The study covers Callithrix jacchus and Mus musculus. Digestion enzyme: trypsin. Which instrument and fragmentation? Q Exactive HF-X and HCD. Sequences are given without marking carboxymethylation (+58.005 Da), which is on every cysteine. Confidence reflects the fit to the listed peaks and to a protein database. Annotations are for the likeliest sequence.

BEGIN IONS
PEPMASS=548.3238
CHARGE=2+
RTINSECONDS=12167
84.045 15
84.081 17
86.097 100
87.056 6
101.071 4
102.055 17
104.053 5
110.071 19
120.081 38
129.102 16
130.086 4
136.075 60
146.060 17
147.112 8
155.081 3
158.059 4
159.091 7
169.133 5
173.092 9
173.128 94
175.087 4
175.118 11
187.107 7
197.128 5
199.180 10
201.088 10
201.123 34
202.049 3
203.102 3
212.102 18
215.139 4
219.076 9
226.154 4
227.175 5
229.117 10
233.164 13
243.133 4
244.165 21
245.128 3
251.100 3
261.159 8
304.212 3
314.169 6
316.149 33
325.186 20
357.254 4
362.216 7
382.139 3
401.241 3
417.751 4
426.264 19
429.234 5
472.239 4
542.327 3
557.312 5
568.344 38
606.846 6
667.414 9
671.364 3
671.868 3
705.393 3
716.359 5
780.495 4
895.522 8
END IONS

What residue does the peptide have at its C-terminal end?
That is lysine (K).

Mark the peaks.
ion	m/z
y1 +K	147.11
y2 +P	244.17
y5 +PNL	568.34
y6 +V	667.41
y7 +L	780.50
y8 +D	895.52
b2 +SL	201.12
b3 +D	316.15
b4 +L	429.23
y1-H2O	129.10
y1-NH3	130.09
y2-H2O	226.15
a2	173.13
a4	401.24
internal-VP-CO	169.13
internal-VP	197.13
internal-PN	212.10
internal-LD	229.12
internal-PNL	325.19
immonium K-NH3	84.08
immonium L/I	86.10
immonium N	87.06

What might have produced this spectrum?
  SLDLVPNLPK (99%)

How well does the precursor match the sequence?
-0.5 ppm, based on a calculated m/z of 548.3241.